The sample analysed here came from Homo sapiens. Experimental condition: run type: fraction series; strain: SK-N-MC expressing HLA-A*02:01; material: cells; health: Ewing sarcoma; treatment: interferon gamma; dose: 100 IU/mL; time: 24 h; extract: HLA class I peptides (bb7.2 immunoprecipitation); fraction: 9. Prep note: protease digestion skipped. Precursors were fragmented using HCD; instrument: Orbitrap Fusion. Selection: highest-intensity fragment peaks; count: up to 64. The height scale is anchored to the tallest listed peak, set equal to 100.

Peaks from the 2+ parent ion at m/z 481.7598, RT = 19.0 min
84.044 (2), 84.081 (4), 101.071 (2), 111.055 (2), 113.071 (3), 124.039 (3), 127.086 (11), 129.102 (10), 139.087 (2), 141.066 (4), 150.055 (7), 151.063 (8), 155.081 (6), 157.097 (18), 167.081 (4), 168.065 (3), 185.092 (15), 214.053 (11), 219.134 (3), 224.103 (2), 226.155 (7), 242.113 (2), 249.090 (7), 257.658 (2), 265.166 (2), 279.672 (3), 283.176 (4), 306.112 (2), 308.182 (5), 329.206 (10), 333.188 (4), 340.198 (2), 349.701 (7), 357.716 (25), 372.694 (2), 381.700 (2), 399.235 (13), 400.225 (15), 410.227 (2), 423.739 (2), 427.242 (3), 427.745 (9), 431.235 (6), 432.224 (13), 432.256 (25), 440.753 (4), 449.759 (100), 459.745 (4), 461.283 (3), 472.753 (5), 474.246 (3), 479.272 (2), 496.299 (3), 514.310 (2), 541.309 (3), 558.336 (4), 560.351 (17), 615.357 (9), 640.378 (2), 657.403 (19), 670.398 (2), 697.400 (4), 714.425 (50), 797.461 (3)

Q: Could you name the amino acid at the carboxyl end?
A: Valine [V].

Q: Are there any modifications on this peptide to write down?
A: Yes, list oxidation on M2.

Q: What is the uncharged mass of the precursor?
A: 961.505 Da, found by subtracting 1.00728 from the m/z and multiplying the difference by 2.

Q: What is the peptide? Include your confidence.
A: {"TM(ox)GPKGRTV": "99%"}

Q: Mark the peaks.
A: precursor-64^2+ 449.76; y_7 714.43; y_7^2+ 357.72; y_4 432.26; y_6 657.40; y_5 560.35; b_2-64 185.09; y_8-64^2+ 399.24; y_6^2+ 329.21; b_2 249.09; y_8^2+ 431.24; precursor-18^2+ 472.75; y_7-17 697.40; internal-GPK 283.18; imm K-17 84.08; y_2 219.13; y_8-64 797.46; b_3-64 242.11; internal-GPKG 340.20; b_3 306.11; y_6-17 640.38; b_7^2+ 372.69